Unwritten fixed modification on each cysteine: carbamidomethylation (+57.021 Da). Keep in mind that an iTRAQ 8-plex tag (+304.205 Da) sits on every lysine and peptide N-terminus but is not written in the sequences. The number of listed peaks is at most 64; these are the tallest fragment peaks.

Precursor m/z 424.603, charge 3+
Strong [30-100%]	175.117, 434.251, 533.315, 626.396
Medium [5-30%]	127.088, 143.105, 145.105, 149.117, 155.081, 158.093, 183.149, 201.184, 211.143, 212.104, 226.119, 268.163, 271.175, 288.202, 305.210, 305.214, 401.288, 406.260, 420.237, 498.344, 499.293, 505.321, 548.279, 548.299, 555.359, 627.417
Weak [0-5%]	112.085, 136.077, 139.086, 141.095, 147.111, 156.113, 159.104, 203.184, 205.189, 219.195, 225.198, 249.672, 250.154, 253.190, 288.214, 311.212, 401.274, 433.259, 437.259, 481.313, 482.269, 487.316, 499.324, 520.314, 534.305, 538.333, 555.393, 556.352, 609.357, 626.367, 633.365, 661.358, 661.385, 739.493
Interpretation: EVIAGPLLR, 0.99
Elemental formula: C51[13C]7H102N15[15N]O15
Calculated monoisotopic mass: 1270.7916 Da
Bonds covered: 8 of 8
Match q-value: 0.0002
Species: Felis catus
Stretches of unproven order: none
Annotated peaks: imm. R-NH3 112.085, internal GP-CO 127.088, internal GP 155.081, y1-NH3 158.093, y1 175.117, internal PL-CO 183.149, internal PL 211.143, internal AGP 226.119, y4++ 249.672, internal GPL 268.163, y2-NH3 271.175, y2 288.202, whole tag 305.210, y3 401.288, a1 406.260, b1 434.251, y4-NH3 481.313, y4 498.344, a2 505.321, b2 533.315, y5-NH3 538.333, y5 555.359, y6 626.396, y7 739.493

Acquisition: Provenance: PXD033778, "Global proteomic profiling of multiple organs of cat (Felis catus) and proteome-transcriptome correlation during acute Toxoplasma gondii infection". Organism of origin: Felis catus. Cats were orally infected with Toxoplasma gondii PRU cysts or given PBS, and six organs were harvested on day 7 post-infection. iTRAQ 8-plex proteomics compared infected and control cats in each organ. The proteins were cleaved with trypsin. Data were collected on TripleTOF 5600.